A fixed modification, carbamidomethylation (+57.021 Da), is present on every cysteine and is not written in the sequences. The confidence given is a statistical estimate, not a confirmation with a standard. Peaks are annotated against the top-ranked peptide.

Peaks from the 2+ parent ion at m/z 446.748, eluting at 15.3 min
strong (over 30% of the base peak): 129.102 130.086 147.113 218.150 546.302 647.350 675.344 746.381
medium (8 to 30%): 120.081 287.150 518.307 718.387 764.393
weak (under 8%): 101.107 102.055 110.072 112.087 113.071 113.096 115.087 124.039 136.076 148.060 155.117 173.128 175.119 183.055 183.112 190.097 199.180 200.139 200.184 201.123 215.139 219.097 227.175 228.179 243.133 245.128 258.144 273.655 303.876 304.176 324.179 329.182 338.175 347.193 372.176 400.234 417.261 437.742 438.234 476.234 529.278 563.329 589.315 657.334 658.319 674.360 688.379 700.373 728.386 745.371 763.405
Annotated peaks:
- 101.107: Imm-K
- 102.055: Imm-E
- 112.087: Imm-R-NH3
- 120.081: Imm-F
- 129.102: y1-H2O
- 130.086: y1-NH3
- 147.113: y1
- 200.139: y2-H2O
- 201.123: y2-NH3
- 215.139: internal-LE-CO
- 218.150: y2
- 243.133: internal-LE
- 273.655: b4++
- 287.150: b2-NH3
- 304.176: b2
- 329.182: y3-H2O
- 338.175: b5++
- 347.193: y3
- 372.176: internal-LEE
- 400.234: b3-NH3
- 417.261: b3
- 437.742: prec-H2O++
- 438.234: prec-NH3++
- 476.234: y4
- 518.307: a4
- 529.278: b4-NH3
- 546.302: b4
- 589.315: y5
- 647.350: a5
- 657.334: b5-H2O
- 658.319: b5-NH3
- 675.344: b5
- 718.387: a6
- 746.381: b6
Assignment: FRLEEAK
Estimated confidence: 99%
Runners-up: none in contention
Monoisotopic mass: 891.4814 Da
Matched intensity: 86%
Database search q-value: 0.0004
Protein: Filamin-A-interacting protein 1 (FILIP1, Q7Z7B0)
Location: 710-716
Protein's organism: Homo sapiens
Neutral mass: 891.481 Da
Order not shown by the fragments: F1-R2

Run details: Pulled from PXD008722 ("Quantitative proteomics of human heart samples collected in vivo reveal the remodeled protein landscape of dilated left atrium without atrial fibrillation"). The sample is from Homo sapiens. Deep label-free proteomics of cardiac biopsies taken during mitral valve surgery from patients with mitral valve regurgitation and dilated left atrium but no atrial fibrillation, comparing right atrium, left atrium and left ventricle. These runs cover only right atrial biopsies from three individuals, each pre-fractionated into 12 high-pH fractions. Digestion: trypsin. Instrument: Q Exactive; fragmentation: HCD.